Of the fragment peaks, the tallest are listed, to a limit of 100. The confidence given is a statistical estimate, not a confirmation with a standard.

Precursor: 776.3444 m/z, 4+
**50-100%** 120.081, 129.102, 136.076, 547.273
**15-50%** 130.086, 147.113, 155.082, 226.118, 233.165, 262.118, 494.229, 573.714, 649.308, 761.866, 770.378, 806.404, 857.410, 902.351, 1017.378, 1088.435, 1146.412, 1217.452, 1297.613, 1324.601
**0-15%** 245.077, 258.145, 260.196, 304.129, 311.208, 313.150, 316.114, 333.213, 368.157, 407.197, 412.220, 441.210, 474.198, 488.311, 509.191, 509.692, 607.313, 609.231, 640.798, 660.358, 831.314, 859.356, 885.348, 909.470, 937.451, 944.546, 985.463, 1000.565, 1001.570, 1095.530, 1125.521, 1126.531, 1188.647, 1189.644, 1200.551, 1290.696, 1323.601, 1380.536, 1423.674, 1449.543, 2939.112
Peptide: NSM(ox)HVDMADEAYSIGPAPSQQSYLSMEK
Confidence: 0.55
Also possible: NSMHVDM(ox)ADEAYSIGPAPSQQSYLSMEK (prob. 0.45)
The peaks do not settle the modification site.
Protein: Methylcrotonoyl-CoA carboxylase subunit alpha, mitochondrial (MCCC1, Q96RQ3)
Residues: 85-112
Taxon: Homo sapiens
Precursor neutral mass: 3101.348 Da
Peak annotations for the first candidate: 129.10: y1-18; 130.09: y1-17; 136.08: Y immonium; 147.11: y1; 155.08: internal GP; 226.12: internal GPA; 245.08: internal DE; 258.15: y2-18; 313.15: internal PSQ; 316.11: internal ADE; 407.20: y3; 441.21: internal PSQQ; 494.23: y4; 509.19: b9^2; 509.69: b9^2+i; 573.71: b10^2; 607.31: y5; 609.23: b11^2; 640.80: y11-17^2; 649.31: y11^2; 761.87: y14^2; 770.38: y6; 831.31: b7; 857.41: y7; 859.36: b16-17^2; 902.35: b8; 985.46: y8; 1017.38: b9; 1146.41: b10; 1200.55: y10; 1217.45: b11; 1297.61: y11; 1380.54: b12; 1449.54: b13-18

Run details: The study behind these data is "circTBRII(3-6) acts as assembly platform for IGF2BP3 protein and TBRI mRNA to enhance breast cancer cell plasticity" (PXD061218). Species sampled: Homo sapiens. Sample conditions: strain: MDA-MB-231; material: cell lysate; extract: RNA pull-down with biotinylated antisense probe, on-bead tryptic digest. Peptides were generated by digestion with trypsin. Measured on Orbitrap Exploris 480 (HCD).